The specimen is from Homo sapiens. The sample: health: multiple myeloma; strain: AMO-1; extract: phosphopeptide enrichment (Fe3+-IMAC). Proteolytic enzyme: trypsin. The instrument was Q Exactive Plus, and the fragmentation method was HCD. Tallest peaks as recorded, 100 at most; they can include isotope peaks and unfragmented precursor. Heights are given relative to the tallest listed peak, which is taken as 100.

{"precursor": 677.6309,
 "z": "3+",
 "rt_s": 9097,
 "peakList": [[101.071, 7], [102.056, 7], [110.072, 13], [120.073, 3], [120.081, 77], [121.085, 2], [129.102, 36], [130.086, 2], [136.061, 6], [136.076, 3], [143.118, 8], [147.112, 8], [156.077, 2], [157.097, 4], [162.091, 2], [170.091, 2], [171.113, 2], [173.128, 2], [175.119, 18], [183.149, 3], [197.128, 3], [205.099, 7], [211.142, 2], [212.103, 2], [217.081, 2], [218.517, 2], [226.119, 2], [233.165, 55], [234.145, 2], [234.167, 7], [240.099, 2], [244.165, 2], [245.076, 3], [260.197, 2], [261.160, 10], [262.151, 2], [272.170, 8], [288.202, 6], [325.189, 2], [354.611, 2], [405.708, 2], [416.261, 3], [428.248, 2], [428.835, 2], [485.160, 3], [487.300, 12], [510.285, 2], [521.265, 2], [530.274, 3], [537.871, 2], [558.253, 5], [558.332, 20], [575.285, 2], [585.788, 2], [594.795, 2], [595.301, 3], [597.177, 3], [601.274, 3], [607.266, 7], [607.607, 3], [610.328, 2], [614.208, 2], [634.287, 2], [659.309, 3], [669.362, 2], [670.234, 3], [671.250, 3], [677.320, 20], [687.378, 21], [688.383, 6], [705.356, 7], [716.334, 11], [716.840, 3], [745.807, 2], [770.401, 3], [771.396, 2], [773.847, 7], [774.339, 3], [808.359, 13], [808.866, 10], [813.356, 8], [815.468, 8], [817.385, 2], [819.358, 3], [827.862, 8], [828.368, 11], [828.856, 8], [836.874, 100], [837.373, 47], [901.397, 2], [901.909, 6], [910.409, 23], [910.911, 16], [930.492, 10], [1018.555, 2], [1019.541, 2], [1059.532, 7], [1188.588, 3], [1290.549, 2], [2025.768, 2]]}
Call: LFGS[Phospho]DNEEEDKEAAQLR 0.99
Modifications: phosphorylation on S4
Formula: C81H128N23O36P
Calculated mass: 2029.8630 Da
Precursor error: +3.9 ppm
Share of listed intensity explained: 66%
Bonds covered: 14 of 16
From protein: Elongation factor 1-delta (EEF1D, P29692)
Residues: 159-175
Specificity: one end was not made by the enzyme
Interpreted peaks:
101.071 → immonium Q
102.056 → immonium E
120.081 → immonium F
121.085 → immonium F iso1
175.119 → y1
217.081 → internal ED-CO
233.165 → a2
234.167 → a2 iso1
245.076 → internal ED
261.160 → b2
288.202 → y2
416.261 → y3
487.300 → y4
521.265 → y9-H2O^2+
530.274 → y9^2+
558.332 → y5
585.788 → y10-H2O^2+
594.795 → y10^2+
595.301 → y10^2+ iso1
659.309 → y11^2+
669.362 → y6-H2O
687.378 → y6
688.383 → y6 iso1
716.334 → y12^2+
716.840 → y12^2+ iso1
773.847 → y13^2+
808.359 → y14-H3PO4^2+
808.866 → y14-H3PO4^2+ iso1
815.468 → y7
836.874 → y15-H3PO4^2+
837.373 → y15-H3PO4^2+ iso1
910.409 → y16-H3PO4^2+
910.911 → y16-H3PO4^2+ iso1
930.492 → y8
1059.532 → y9
1188.588 → y10